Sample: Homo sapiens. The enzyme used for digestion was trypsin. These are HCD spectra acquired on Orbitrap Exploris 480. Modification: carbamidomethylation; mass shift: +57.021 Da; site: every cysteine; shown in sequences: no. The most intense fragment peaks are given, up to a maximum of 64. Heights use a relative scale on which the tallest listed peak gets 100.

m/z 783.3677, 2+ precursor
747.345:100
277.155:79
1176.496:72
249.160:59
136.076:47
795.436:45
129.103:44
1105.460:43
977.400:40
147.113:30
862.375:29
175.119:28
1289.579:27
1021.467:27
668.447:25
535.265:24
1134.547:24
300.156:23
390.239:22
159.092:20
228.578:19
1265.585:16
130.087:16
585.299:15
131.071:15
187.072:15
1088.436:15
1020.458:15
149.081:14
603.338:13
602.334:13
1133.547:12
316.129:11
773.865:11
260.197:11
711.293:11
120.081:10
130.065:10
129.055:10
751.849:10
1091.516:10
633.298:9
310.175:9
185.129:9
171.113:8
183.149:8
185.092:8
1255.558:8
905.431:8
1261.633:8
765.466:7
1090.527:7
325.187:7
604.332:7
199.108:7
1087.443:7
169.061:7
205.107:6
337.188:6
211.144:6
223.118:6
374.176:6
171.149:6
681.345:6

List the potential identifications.
LYLAQDDPDSCLR
Confidence: 99%

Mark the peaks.
imm Y: 136.076
y1: 175.119
internal LA: 185.129
a2: 249.160
b2: 277.155
y6²⁺: 374.176
b3: 390.239
y4: 535.265
y6: 747.345
y7: 862.375
y8: 977.400
y9-H2O: 1087.443
y9-NH3: 1088.436
y9: 1105.460
y10: 1176.496
y11: 1289.579

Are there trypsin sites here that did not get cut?
None were missed.

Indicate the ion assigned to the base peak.
The peak at m/z 747.345 is the ion y6, which here means the last 6 residues (PDSCLR), charge 1+.